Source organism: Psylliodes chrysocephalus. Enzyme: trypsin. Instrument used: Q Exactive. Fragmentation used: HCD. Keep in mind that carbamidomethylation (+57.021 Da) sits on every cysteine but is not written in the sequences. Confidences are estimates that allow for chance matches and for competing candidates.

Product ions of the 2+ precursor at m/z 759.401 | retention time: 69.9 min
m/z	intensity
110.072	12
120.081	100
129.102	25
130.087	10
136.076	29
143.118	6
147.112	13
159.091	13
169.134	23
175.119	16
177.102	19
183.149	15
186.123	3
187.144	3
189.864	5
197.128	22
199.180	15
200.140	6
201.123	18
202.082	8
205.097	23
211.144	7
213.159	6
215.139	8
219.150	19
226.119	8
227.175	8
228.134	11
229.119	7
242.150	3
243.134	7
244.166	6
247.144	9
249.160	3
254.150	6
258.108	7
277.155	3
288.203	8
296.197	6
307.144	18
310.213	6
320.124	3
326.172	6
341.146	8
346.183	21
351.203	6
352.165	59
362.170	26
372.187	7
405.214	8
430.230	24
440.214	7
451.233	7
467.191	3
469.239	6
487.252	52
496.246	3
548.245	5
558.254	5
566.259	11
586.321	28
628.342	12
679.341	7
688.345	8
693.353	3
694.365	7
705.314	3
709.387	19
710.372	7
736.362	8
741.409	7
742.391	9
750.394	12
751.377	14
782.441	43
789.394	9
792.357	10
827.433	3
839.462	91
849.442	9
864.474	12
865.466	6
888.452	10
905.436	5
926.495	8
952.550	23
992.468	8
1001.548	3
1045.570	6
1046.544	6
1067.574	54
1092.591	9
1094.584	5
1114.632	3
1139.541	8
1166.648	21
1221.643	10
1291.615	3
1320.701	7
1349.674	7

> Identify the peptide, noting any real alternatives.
{"GFFVDIGPVVGPADK": 0.99}

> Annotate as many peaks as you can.
  120.08 immonium F
  839.46 y9
  352.17 b3
  1067.57 y11
  487.25 y5
  782.44 y8
  586.32 y6
  362.17 internal-FVD
  129.10 y1-H2O
  430.23 y4
  952.55 y10
  205.10 b2
  169.13 internal-PV-CO
  197.13 internal-PV
  1166.65 y12
  177.10 a2
  219.15 internal-FV-CO
  201.12 internal-DI-CO
  147.11 y1
  750.39 precursor-H2O++
  566.26 b5
  130.09 y1-NH3
  247.14 internal-FV
  341.15 internal-GPAD
  226.12 internal-GPA
  736.36 b7
  451.23 b4
  679.34 b6
  229.12 internal-DI
  469.24 y5-H2O
  296.20 internal-PVV
  254.15 internal-GPV
  548.25 b5-H2O

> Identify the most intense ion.
The peak at m/z 120.081 is immonium F: the immonium ion of phenylalanine.